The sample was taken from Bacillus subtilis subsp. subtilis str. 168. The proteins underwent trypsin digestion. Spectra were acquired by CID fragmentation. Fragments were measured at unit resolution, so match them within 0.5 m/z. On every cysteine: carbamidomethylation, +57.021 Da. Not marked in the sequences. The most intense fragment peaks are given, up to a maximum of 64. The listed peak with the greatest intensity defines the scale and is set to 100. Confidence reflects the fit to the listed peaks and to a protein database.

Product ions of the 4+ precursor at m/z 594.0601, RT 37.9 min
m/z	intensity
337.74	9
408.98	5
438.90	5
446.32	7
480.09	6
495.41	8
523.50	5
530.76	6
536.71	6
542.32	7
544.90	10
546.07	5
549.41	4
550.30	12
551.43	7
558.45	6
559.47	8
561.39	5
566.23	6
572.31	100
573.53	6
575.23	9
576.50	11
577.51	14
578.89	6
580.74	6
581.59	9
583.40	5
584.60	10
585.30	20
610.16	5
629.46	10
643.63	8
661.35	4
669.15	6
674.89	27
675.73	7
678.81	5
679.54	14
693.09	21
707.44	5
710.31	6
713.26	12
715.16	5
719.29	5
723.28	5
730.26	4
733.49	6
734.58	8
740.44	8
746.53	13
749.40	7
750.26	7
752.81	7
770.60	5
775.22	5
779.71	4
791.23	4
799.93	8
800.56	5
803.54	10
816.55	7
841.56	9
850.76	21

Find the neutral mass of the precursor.
2372.211 Da, i.e. (m/z − 1.00728) × 4.

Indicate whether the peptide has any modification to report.
No, nothing to report.

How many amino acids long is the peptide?
21 residues in total.

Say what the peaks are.
679.54 is y6, 816.55 is y7 +H, 643.63 is y11++, 693.09 is y12++ +V, 850.76 is y15++ +TTL, 674.89 is y18+++ +HGK, 713.26 is y19+++ +D, 337.74 is b6++, 544.90 is b10++, 841.56 is y15-H2O++

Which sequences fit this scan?
  HVDHGKTTLVDQLLHQAGTFR, probability 99%